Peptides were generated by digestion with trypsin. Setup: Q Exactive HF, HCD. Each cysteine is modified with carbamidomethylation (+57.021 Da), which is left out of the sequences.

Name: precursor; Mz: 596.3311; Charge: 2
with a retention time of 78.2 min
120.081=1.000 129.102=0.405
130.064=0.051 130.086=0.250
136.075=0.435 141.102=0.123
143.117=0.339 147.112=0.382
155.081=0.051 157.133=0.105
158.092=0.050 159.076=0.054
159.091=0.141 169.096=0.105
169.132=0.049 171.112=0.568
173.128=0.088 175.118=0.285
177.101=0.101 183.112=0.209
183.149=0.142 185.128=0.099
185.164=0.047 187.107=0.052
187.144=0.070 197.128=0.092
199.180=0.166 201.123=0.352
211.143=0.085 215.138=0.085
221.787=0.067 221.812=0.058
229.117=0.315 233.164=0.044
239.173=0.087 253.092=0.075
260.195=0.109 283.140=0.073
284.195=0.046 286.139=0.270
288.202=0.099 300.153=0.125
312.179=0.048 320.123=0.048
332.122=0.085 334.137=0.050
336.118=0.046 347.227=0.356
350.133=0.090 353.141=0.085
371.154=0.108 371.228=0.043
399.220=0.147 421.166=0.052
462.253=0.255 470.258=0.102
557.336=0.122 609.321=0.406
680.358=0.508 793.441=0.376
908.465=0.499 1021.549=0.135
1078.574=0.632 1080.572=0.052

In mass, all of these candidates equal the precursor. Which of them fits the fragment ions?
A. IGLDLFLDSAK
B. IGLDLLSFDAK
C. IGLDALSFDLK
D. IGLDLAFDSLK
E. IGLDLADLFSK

D, i.e. IGLDLAFDSLK. Tally of matched b and y ions: 9 for A, 9 for B, 11 for C, 13 for D and 10 for E.

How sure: very strong
Matched peaks:
  120.081 Imm-F
  129.102 y1-H2O
  130.086 y1-NH3
  143.117 a2
  147.112 y1
  157.133 internal LA-CO
  171.112 b2
  173.128 internal SL-CO
  183.112 internal SL-H2O
  185.128 internal LA
  201.123 internal SL
  229.117 internal LD
  260.195 y2
  284.195 b3
  286.139 internal GLD
  300.153 internal DLA
  332.122 internal FDS-H2O
  334.137 internal AFD
  347.227 y3
  350.133 internal FDS
  371.228 a4
  399.220 b4
  421.166 internal AFDS
  462.253 y4
  609.321 y5
  680.358 y6
  793.441 y7
  908.465 y8
  1021.549 y9
  1078.574 y10